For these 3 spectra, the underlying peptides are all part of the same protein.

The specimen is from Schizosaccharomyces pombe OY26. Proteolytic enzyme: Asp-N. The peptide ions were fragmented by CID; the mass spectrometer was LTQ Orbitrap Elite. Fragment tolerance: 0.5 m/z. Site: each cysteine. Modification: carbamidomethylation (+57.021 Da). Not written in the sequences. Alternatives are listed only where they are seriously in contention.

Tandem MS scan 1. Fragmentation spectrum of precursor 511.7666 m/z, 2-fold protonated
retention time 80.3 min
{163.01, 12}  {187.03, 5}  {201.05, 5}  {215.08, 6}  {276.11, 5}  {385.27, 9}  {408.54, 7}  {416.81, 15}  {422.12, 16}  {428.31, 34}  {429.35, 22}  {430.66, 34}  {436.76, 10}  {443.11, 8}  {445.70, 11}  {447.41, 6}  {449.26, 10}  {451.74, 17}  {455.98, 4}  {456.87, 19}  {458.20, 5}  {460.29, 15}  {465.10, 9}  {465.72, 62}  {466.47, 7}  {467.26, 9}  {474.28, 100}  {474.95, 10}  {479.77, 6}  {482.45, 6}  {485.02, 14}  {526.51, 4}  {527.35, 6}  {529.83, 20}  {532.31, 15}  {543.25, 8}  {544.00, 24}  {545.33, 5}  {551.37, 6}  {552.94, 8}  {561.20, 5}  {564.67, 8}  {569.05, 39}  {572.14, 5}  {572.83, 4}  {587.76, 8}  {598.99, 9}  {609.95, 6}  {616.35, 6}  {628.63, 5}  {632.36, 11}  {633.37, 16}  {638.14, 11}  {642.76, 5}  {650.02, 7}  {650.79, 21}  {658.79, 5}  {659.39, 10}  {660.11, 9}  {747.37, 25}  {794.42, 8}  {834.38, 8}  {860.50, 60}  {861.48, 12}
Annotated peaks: y2+ +SG at 163.01, y3+ +L at 276.11, y7+ at 794.42, b3+ +DIR at 385.27, b4+ +F at 532.31, b5+ +T at 633.37, b6+ +N at 747.37, b7+ +L at 860.50, b7++ at 430.66, b8++ +S at 474.28, b5-NH3+ at 616.35, a2+ at 201.05, b7+ 13C at 861.48
First choice: DIRFTNLSG (0.99)

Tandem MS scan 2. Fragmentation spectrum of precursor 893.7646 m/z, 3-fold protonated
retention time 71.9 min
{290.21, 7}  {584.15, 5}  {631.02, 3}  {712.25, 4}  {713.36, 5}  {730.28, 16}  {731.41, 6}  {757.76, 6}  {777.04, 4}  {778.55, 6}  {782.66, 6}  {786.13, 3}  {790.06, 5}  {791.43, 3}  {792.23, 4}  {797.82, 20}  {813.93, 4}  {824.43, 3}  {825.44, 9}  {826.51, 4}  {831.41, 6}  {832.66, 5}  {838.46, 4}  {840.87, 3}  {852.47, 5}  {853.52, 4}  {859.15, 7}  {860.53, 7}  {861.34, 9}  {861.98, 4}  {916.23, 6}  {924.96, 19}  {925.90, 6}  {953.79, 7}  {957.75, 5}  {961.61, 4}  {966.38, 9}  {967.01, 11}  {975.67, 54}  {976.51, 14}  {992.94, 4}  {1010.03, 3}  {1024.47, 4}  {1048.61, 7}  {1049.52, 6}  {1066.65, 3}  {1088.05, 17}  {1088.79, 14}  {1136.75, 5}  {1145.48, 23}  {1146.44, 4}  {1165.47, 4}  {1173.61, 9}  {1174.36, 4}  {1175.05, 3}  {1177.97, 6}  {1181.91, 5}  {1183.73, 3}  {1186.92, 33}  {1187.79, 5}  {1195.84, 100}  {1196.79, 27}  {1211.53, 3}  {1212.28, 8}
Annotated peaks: y3+ +PSS at 290.21, y7+ at 730.28, y19++ at 1048.61, y23++ at 1211.53, b6+ at 584.15, b14++ at 790.06, b15++ +A at 825.44, b16++ +A at 861.34, b17++ +Q at 924.96, b18++ +T at 975.67, b20++ +PQ at 1088.05, b21++ +N at 1145.48, b22++ +T at 1195.84, b22+++ at 797.82, y7-H2O+ at 712.25, b22-H2O++ or b22-NH3++ at 1186.92
First choice: (+42.01)-SKGPGDFKKSWNGFAAQTPQNTPSS (0.98)

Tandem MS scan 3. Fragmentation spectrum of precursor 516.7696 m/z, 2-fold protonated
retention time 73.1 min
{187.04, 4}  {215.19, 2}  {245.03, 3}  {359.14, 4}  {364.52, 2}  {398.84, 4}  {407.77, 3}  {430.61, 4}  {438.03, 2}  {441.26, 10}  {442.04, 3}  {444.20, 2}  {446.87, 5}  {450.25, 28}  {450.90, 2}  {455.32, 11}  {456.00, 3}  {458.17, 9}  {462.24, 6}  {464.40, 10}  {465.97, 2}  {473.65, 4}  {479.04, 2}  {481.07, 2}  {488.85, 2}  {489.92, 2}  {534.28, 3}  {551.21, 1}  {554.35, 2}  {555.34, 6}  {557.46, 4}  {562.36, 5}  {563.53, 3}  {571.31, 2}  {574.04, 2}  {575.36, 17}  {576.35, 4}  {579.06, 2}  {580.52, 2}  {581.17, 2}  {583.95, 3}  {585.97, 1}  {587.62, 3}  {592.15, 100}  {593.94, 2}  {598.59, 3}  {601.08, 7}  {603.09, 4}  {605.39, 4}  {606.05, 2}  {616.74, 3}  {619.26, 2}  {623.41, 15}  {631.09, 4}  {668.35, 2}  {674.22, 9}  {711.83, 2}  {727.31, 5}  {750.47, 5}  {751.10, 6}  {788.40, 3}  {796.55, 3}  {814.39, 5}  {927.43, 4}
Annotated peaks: y4+ at 462.24, y5+ +L at 575.36, y6+ +V at 674.22, y7+ +N at 788.40, b2+ +DE at 245.03, b3+ +N at 359.14, b4+ +V at 458.17, b5+ +L at 571.31, b6+ +R at 727.31, b7+ +S at 814.39, b8+ +L at 927.43, b8++ at 464.40, y8-H2O++ at 450.25, b4-NH3+ at 441.26, b8-H2O++ at 455.32, y5+ 13C at 576.35
First choice: DENVLRSLS (0.99)

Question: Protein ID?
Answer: Putative nucleosome assembly protein C2D10.11C (SPBC2D10.11c, P78920).

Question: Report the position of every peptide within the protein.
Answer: SKGPGDFKKSWNGFAAQTPQNTPSS (2-26), DENVLRSLS (188-196), DIRFTNLSG (197-205).

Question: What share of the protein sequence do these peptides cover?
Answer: Residues covered: 43; residues in the protein: 379; coverage: 11%.